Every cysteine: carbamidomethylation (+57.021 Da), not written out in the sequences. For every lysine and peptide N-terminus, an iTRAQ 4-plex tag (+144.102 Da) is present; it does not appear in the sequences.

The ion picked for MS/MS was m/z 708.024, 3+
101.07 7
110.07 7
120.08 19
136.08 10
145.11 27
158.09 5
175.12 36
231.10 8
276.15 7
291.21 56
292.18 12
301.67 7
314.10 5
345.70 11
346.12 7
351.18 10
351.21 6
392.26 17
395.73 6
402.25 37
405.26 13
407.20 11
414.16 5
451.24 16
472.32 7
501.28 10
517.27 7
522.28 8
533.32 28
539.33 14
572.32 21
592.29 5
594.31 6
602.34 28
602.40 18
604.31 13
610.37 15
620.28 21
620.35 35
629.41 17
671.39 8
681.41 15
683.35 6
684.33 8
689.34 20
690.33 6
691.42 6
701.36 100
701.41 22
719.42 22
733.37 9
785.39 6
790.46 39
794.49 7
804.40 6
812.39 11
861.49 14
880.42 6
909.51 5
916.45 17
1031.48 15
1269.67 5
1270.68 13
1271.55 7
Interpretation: FLQSVAATEDSQPSDNLR (0.99)
PTMs: only the fixed ones; Formula: C87[13C]3H144N25[15N]O33; Monoisotopic mass: 2121.0460 Da; Bonds covered: 14 of 17; Source protein: Maestro heat-like repeat family member 4 (Mroh4, A0A5F8MPT5); Protein positions: 85-102; Organism: Mus musculus; Observed mass: 2121.050 Da; Order not fixed by the main ion series: T8-E9, S11-Q12, N16-L17
Fragment matches: 101.07: Q immonium | 120.08: F immonium | 145.11: intact tag | 158.09: y1-NH3 | 175.12: y1 | 231.10: internal TE | 292.18: b1 | 346.12: internal TED | 351.18: y6(2+) | 402.25: y3 | 405.26: b2 | 414.16: internal PSDN | 517.27: y4 | 533.32: b3 | 602.34: b4-H2O | 604.31: y5 | 620.35: b4 | 683.35: y6-H2O | 684.33: y6-NH3 | 691.42: a5 | 701.36: y6 | 701.41: b5-H2O | 719.42: b5 | 790.46: b6 | 812.39: y7-NH3 | 861.49: b7 | 916.45: y8 | 1031.48: y9

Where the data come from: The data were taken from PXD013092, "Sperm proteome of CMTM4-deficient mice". Species: Mus musculus. Experimental condition: material: sperm; itraq mix: Cmtm4 knockout and wild type. Proteins were subjected to digestion with trypsin. Instrument for these spectra: Q Exactive.